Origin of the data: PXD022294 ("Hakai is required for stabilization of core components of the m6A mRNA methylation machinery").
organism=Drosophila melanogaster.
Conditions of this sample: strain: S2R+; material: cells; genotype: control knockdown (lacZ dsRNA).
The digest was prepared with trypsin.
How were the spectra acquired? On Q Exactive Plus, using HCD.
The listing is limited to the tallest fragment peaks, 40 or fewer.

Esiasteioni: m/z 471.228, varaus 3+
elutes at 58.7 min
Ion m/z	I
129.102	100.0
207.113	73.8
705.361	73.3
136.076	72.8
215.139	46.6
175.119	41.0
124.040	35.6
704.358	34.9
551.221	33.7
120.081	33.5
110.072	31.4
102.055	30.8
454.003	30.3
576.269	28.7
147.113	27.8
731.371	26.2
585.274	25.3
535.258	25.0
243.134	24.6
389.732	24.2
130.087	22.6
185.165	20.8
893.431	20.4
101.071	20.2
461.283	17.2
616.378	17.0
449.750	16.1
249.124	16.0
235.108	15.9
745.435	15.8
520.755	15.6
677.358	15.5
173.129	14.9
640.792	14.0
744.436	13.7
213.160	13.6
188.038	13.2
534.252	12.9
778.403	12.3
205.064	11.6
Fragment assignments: 175.119 (y1 +R), 461.283 (y4 +SAK), 677.358 (y6 +SE), 778.403 (y7 +T), 893.431 (y8 +D), 520.755 (y9^2 +F), 585.274 (y10^2 +E), 243.134 (b2 +LE), 576.269 (y10-18^2), 640.792 (y11-18^2), 215.139 (a2), 102.055 (immonium E), 120.081 (immonium F)
Ranking:
  LEEFDTSESAKR | 0.99
PTMs: none; Elemental formula: C59H94N16O24; Theoretical neutral mass: 1410.6627 Da; Share of listed intensity explained: 29%; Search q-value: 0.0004; Residues whose order the peaks leave open: L1-E2, S7-E8, S9-K11